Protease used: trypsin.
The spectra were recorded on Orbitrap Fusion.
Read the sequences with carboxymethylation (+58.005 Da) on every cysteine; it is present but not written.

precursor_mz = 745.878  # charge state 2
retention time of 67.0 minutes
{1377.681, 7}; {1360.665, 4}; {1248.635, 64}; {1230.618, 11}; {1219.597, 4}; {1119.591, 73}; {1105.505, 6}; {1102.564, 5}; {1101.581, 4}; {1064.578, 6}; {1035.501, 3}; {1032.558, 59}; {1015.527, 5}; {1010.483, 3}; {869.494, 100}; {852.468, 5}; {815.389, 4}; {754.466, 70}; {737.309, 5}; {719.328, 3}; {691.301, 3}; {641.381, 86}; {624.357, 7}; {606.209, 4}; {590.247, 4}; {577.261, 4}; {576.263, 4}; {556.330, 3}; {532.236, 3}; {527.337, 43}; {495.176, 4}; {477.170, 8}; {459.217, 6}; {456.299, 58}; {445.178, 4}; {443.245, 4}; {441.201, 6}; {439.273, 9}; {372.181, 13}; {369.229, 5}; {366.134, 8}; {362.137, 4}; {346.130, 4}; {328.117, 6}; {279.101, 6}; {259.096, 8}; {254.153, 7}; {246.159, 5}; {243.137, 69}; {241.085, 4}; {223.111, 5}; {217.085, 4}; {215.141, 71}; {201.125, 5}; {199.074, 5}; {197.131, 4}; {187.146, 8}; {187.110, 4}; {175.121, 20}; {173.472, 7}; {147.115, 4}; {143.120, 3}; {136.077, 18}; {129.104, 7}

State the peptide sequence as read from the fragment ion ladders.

At charge 2+, a precursor m/z of 745.878 gives a neutral mass of 1489.741 Da.

From a start of water plus a proton (19.018), the y ions read from the C-terminal end:
y1 175.121: +156.103 = R
y2 246.159: +71.038 = A
y4 456.299: +210.140 = a mass that would fit L/I + P
y5 527.337: +71.038 = A
y6 641.381: +114.044 = N
y7 754.466: +113.085 = L/I
y8 869.494: +115.028 = D
y9 1032.558: +163.064 = Y
y10 1119.591: +87.033 = S
y11 1248.635: +129.044 = E
y12 1377.681: +129.046 = E
Last y ion to whole peptide (MH+): 113.07 = L/I

b ions: N-terminus first, starting mass one proton (1.007):
b2 243.137: +242.130 = a mass that would fit E + L/I, or K + N
b3 372.181: +129.044 = E
b4 459.217: +87.036 = S
b6 737.309: +278.092 = a mass that would fit D + Y, or F + M, or M + M(+15.99)

Partial sequence: LEESYDLNA<gap 210.140>AR. Mass does not tell L from I, so L stands for either.

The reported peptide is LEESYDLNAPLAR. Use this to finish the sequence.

Gap 210.140 -> PL (210.137)
The peptide's calculated mass is 1489.741 Da.

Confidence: very strong, 99%
Fragment assignments: 136.077 imm Y | 175.121 y1 | 199.074 internal ES-18 | 215.141 a2 | 217.085 internal ES | 241.085 internal EE-18 | 243.137 b2 | 246.159 y2 | 259.096 internal EE | 279.101 internal YD | 328.117 internal EES-18 | 346.130 internal EES | 366.134 internal SYD | 372.181 b3 | 439.273 y4-17 | 441.201 b4-18 | 456.299 y4 | 459.217 b4 | 495.176 internal ESYD | 527.337 y5 | 624.357 y6-17 | 641.381 y6 | 737.309 b6 | 754.466 y7 | 852.468 y8-17 | 869.494 y8 | 1015.527 y9-17 | 1032.558 y9 | 1101.581 y10-18 | 1102.564 y10-17 | 1119.591 y10 | 1230.618 y11-18 | 1248.635 y11 | 1360.665 y12-17 | 1377.681 y12